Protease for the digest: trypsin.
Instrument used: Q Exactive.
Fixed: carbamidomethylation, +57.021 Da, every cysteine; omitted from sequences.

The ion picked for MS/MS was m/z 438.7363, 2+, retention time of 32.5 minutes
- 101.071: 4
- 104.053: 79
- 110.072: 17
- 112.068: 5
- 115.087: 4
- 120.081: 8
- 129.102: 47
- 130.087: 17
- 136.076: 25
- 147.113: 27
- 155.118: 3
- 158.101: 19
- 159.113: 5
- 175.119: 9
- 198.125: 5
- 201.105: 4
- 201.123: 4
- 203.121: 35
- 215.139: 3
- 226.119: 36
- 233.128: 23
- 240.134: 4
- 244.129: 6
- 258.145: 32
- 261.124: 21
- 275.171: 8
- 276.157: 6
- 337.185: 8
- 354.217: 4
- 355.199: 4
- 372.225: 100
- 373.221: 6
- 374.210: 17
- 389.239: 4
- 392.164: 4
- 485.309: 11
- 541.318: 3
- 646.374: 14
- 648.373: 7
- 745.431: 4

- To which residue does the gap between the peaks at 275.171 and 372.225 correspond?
  With a residue mass of 97.053, proline (P) matches the gap of 97.054.

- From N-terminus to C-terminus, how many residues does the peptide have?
  Residues: 7.

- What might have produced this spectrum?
  MPYLPQK (0.99)

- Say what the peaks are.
  y1 at 147.113 | y2 at 275.171 | y3 at 372.225 | y4 at 485.309 | y5 at 648.373 | y6 at 745.431 | b3 at 392.164 | y1-H2O at 129.102 | y1-NH3 at 130.087 | y2-NH3 at 258.145 | y3-H2O at 354.217 | y3-NH3 at 355.199 | a2 at 201.105 | int. PQ-CO at 198.125 | int. PQ at 226.119 | int. PY-CO at 233.128 | int. PY at 261.124 | int. PYL at 374.210 | Q immonium at 101.071 | M immonium at 104.053 | Y immonium at 136.076